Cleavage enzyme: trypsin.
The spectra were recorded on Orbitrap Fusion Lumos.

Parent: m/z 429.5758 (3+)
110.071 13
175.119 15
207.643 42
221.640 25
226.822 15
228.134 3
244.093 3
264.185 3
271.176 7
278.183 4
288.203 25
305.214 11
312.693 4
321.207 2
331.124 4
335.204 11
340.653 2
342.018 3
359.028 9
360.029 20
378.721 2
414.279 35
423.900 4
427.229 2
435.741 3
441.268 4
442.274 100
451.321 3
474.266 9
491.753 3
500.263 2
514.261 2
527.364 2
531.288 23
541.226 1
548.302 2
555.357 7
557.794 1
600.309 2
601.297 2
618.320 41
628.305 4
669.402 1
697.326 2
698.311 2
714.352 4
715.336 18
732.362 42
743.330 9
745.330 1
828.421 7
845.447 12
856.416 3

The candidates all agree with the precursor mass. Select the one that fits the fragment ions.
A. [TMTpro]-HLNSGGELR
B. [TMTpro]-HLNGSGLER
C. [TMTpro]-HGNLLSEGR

A fits best. How many b and y ions match? 16 for A, 12 for B and 4 for C.

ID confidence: near certain
Ions assigned: imm H = 110.071; y1 = 175.119; b1 2+ = 221.640; int(LN) = 228.134; int(GGE) = 244.093; y2-NH3 = 271.176; b2 2+ = 278.183; y2 = 288.203; cleaved tag = 305.214; int(SGGE) = 331.124; b3 2+ = 335.204; b4 2+ = 378.721; a1 = 414.279; precursor-NH3 3+ = 423.900; b6-NH3 2+ = 427.229; b6 2+ = 435.741; b1 = 442.274; y4 = 474.266; b7-NH3 2+ = 491.753; b7 2+ = 500.263; y5-NH3 = 514.261; a2 = 527.364; y5 = 531.288; b2 = 555.357; y6-H2O = 600.309; y6-NH3 = 601.297; y6 = 618.320; b3 = 669.402; y7-H2O = 714.352; y7-NH3 = 715.336; y7 = 732.362; y8-NH3 = 828.421; y8 = 845.447